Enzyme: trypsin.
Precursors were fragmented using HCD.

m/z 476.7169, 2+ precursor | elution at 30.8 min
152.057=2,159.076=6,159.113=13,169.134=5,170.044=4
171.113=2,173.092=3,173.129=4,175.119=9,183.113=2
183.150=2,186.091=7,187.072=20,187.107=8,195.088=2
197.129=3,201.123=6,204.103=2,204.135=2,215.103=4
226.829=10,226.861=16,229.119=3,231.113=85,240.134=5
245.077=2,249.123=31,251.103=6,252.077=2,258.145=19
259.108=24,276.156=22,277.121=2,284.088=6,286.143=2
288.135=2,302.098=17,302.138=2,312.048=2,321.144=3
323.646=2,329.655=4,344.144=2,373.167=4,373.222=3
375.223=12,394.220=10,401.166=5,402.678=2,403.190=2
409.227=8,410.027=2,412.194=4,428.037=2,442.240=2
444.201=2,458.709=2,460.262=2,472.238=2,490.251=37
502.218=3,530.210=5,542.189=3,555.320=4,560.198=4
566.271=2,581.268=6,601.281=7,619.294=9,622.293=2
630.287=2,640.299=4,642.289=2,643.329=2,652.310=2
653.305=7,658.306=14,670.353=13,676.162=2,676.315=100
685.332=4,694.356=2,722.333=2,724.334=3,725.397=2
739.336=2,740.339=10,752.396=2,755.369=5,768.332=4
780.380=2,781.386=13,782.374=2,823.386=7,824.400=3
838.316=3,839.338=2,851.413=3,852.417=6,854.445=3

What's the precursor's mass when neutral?
That works out to 951.419 Da: (m/z − 1.00728) × 2.

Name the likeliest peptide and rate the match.
EFGEDVEK (prob. 0.99)

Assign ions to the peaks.
| m/z | ion |
|---|---|
| 276.156 | y2 |
| 375.223 | y3 |
| 490.251 | y4 |
| 619.294 | y5 |
| 676.315 | y6 |
| 823.386 | y7 |
| 412.194 | y7++ |
| 277.121 | b2 |
| 258.145 | y2-H2O |
| 472.238 | y4-H2O |
| 601.281 | y5-H2O |
| 658.306 | y6-H2O |
| 329.655 | y6-H2O++ |
| 403.190 | y7-H2O++ |
| 259.108 | b2-H2O |
| 560.198 | b5-H2O |
| 249.123 | a2 |
| 159.076 | internal GE-CO |
| 187.072 | internal GE |
| 187.107 | internal DV-CO |
| 201.123 | internal VE-CO |
| 215.103 | internal DV |
| 229.119 | internal VE |
| 245.077 | internal ED |
| 284.088 | internal GED-H2O |
| 302.098 | internal GED |
| 344.144 | internal EDV |
| 401.166 | internal GEDV |

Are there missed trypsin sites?
Zero.

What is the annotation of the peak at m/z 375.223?
m/z 375.223 is y3: the last 3 residues (VEK), charge 1+.

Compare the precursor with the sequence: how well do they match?
The m/z should be 476.7165 in theory, so the error is +0.7 ppm.

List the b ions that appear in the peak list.
b2.